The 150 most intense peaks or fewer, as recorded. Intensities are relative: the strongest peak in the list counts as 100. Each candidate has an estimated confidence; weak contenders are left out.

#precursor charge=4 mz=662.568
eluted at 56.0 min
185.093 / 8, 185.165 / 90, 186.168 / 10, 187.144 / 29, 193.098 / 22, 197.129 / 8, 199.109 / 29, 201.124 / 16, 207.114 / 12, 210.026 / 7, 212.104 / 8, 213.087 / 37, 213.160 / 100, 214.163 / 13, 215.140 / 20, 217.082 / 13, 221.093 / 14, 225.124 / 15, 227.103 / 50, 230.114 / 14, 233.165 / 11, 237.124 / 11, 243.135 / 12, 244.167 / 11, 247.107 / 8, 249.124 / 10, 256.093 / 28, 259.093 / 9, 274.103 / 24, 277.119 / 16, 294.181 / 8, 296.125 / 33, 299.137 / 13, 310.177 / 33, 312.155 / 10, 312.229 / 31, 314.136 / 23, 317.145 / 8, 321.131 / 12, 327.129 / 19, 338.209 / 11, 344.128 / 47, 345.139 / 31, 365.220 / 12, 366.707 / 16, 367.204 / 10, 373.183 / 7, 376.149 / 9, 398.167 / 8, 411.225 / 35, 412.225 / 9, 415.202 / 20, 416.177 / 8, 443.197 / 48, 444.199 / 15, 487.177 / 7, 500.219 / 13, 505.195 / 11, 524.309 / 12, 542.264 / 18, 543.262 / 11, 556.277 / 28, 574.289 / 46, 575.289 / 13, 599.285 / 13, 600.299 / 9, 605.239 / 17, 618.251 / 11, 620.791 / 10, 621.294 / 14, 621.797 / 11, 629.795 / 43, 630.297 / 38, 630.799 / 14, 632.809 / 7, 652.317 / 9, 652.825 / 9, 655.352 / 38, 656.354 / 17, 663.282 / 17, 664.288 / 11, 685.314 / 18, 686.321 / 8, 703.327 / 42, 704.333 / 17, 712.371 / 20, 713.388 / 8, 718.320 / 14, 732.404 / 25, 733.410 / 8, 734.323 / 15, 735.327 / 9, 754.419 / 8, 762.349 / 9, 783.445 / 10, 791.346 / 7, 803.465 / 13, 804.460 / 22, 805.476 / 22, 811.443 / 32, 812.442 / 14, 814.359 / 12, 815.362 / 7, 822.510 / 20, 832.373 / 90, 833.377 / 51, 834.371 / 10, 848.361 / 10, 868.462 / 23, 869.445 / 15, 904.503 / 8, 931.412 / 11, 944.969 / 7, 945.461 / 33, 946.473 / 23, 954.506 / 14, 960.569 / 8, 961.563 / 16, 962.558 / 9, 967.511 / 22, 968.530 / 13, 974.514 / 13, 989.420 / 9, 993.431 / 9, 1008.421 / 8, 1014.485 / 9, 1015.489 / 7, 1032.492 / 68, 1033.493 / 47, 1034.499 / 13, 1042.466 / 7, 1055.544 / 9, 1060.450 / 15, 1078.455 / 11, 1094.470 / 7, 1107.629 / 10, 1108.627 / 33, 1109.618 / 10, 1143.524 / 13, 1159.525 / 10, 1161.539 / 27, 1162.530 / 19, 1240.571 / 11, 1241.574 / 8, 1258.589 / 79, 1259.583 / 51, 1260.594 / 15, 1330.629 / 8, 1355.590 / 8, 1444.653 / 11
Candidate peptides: {"VIVPDMVGYAGTDAPESLEEYTYK": 0.99}
Modifications: none | Calculated mass: 2646.2411 Da | Bond coverage: 17 of 23 | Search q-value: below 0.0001 | From protein: AB hydrolase-1 domain-containing protein (FUG_LOCUS103955, A0A2H3FI18) | Location: 67-90 | Neutral mass: 2646.243 Da
Peak assignments: [(310.177, "y2"), (411.225, "y3"), (574.289, "y4"), (703.327, "y5"), (832.373, "y6"), (945.461, "y7"), (1032.492, "y8"), (1161.539, "y9"), (1258.589, "y10"), (629.795, "y10++"), (1444.653, "y12"), (213.160, "b2"), (312.229, "b3"), (524.309, "b5"), (655.352, "b6"), (754.419, "b7"), (811.443, "b8"), (974.514, "b9"), (556.277, "y4-H2O"), (685.314, "y5-H2O"), (814.359, "y6-H2O"), (1014.485, "y8-H2O"), (1143.524, "y9-H2O"), (1240.571, "y10-H2O"), (620.791, "y10-H2O++"), (1159.525, "y21-H2O++"), (185.165, "a2"), (783.445, "a8"), (185.093, "int(PD-CO)"), (193.098, "int(GY-CO)"), (197.129, "int(VP)"), (199.109, "int(PE-CO)"), (201.124, "int(SL)"), (212.104, "int(AGT-H2O)"), (213.087, "int(PD)"), (215.140, "int(LE-CO)"), (217.082, "int(TD)"), (221.093, "int(GY)"), (225.124, "int(LE-H2O)"), (227.103, "int(PE)"), (230.114, "int(AGT)"), (243.135, "int(LE)"), (256.093, "int(GTD-H2O)"), (259.093, "int(EE)"), (274.103, "int(GTD)"), (296.125, "int(PES-H2O)"), (312.155, "int(VPD)"), (314.136, "int(PES)"), (344.128, "int(PDM)"), (345.139, "int(AGTD)"), (443.197, "int(VPDM)"), (500.219, "int(PDMVG)"), (663.282, "int(PDMVGY)"), (186.168, "a2 iso1"), (214.163, "b2 iso1"), (412.225, "y3 iso1"), (444.199, "int(VPDM) iso1"), (575.289, "y4 iso1"), (621.294, "y10-H2O++ iso1"), (621.797, "y10-H2O++ iso2"), (630.297, "y10++ iso1"), (630.799, "y10++ iso2"), (656.354, "b6 iso1"), (664.288, "int(PDMVGY) iso1"), (686.321, "y5-H2O iso1"), (704.333, "y5 iso1"), (812.442, "b8 iso1"), (815.362, "y6-H2O iso1"), (833.377, "y6 iso1"), (1015.489, "y8-H2O iso1"), (1033.493, "y8 iso1"), (1034.499, "y8 iso2"), (1241.574, "y10-H2O iso1"), (1259.583, "y10 iso1"), (1260.594, "y10 iso2")]

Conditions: The sample was prepared from Fusarium graminearum. The peptides result from digestion with trypsin. Spectra from Q Exactive.